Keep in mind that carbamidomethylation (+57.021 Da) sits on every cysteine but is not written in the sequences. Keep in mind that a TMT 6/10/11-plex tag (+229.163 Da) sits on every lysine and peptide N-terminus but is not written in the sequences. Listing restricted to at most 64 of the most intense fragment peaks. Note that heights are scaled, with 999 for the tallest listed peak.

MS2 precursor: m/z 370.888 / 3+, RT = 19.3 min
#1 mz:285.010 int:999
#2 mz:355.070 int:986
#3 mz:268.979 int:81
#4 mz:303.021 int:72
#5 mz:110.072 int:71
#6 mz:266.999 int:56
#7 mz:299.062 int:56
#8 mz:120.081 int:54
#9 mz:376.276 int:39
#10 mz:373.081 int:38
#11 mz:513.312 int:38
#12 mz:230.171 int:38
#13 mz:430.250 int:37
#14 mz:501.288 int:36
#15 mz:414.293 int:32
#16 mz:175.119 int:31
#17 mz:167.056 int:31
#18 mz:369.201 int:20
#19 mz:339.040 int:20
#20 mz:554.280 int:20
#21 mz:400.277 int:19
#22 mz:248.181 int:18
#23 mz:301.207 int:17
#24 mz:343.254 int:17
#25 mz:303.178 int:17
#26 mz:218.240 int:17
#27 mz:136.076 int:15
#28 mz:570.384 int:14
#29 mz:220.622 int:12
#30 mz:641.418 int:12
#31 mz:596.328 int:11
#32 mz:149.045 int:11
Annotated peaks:
| m/z | ion |
|---|---|
| 175.119 | y1 |
| 303.178 | y2 |
| 513.312 | y4 |
| 301.207 | b1 |
| 430.250 | b2 |
| 501.288 | b3 |
| 230.171 | tag ion |
Ranked matches: {"AEAPPLQR": "fairly confident"}
Modifications: only the fixed ones; Molecular formula: C46[13C]4H84N13[15N]O14; Matched intensity: 7%; Cleavages seen: 6 of 7; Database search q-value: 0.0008; Protein: Interferon-inducible double-stranded RNA-dependent protein kinase activator A (Prkra, Q4V8C7); Position in protein: 8-15; Organism: Rattus norvegicus; Observed mass: 1109.642 Da; Residues the ladder does not order: P5-L6

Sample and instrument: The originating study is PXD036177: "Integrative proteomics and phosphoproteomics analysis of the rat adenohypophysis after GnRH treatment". This one is from Rattus norvegicus. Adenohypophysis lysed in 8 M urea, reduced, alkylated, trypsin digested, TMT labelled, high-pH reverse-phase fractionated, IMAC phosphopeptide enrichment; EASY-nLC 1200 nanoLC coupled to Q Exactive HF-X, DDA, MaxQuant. Cleavage enzyme: trypsin. Fragmentation used: HCD.